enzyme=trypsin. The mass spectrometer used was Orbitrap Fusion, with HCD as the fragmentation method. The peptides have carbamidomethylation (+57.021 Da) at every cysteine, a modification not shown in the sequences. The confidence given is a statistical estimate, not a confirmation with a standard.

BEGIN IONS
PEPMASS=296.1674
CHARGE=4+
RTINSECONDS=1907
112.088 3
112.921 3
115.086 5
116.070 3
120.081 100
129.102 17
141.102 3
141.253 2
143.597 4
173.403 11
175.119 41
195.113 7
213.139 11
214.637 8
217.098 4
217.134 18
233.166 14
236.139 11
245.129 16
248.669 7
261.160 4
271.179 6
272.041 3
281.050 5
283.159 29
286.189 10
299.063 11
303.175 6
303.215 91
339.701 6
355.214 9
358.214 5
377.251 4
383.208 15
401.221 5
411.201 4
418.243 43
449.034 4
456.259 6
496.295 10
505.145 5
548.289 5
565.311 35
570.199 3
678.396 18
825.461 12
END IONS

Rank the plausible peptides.
MKPFIFDKR (prob. 99%)

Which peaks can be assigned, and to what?
175.119 (y1); 303.215 (y2); 418.243 (y3); 565.311 (y4); 283.159 (y4 2+); 678.396 (y5); 339.701 (y5 2+); 825.461 (y6); 286.189 (y2-NH3); 143.597 (y2-NH3 2+); 548.289 (y4-NH3); 217.134 (int. PF-CO); 233.166 (int. FI-CO); 245.129 (int. PF); 261.160 (int. FI); 358.214 (int. PFI); 112.088 (imm R-NH3); 120.081 (imm F)

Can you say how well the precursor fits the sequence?
That is an error of -1.8 ppm, since the calculated m/z is 296.1679.

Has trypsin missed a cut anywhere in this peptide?
Total missed: 1 (after K8).

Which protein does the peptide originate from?
Small ribosomal subunit protein uS2 (rpsB, A0A0D8FWS9), residues 30 to 38.

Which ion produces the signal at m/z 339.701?
Ion y5 2+ is the peak at m/z 339.701: the last 5 residues (IFDKR), charge 2+.